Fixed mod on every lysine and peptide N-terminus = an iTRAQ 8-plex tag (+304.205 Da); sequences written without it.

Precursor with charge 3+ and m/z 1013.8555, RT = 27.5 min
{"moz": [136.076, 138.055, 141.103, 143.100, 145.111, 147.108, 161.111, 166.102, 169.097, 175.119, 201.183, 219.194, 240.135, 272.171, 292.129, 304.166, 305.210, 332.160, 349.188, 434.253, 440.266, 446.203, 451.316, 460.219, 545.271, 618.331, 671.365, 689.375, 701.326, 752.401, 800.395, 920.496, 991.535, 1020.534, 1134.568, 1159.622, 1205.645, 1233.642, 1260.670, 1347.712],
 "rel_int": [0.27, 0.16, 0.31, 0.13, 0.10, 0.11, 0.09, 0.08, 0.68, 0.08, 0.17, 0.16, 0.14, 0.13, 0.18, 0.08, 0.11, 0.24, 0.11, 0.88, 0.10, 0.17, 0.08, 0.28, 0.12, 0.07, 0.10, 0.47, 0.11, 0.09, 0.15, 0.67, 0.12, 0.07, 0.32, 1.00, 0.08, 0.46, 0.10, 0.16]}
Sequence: EPSAPSFNVPAYQSTPAAPAGGPTPAPR (prob. 99%)
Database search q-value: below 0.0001
Source protein: Programmed cell death 6-interacting protein (A0A3Q1FN14)
Residues: 720-747
Order not fixed by the main ion series: P2-S3, P5-F7, P10-Q13, P16-A17, P19-A20, G21-T24, P25-A26
Fragment ions: 175.119 [y1 +R], 272.171 [y2 +P], 440.266 [y4 +PA], 752.401 [y8], 920.496 [y10 +PA], 991.535 [y11 +A], 1159.622 [y13 +PA], 1260.670 [y14 +T], 1347.712 [y15 +S], 434.253 [b1 +E], 618.331 [b3 +PS], 689.375 [b4 +A], 1020.534 [b7 +PSF], 1134.568 [b8 +N], 1233.642 [b9 +V], 671.365 [b4-H2O], 1205.645 [a9], 141.103 [int(AP-CO)], 169.097 [int(AP)], 240.135 [int(PAA)], 292.129 [int(YQ)], 332.160 [int(PSF)], 446.203 [int(PSFN)], 460.219 [int(PAYQ)], 545.271 [int(PSFNV)], 136.076 [Y immonium], 305.210 [tag ion]

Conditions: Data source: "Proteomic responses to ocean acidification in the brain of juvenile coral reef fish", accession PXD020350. This sample is of Acanthochromis polyacanthus origin. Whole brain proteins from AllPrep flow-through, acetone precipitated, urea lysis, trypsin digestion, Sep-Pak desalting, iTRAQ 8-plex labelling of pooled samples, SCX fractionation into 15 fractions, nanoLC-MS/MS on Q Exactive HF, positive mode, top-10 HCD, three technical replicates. Sample conditions: material: whole brain; time: juvenile, 5 weeks old; extract: protein, tryptic peptides, SCX fractionated; mixed channels: control and elevated CO2 (short-term, long-term, inter-generational) for sensitive and tolerant parental phenotypes. Proteolytic enzyme: trypsin. Instrument of acquisition: Q Exactive HF.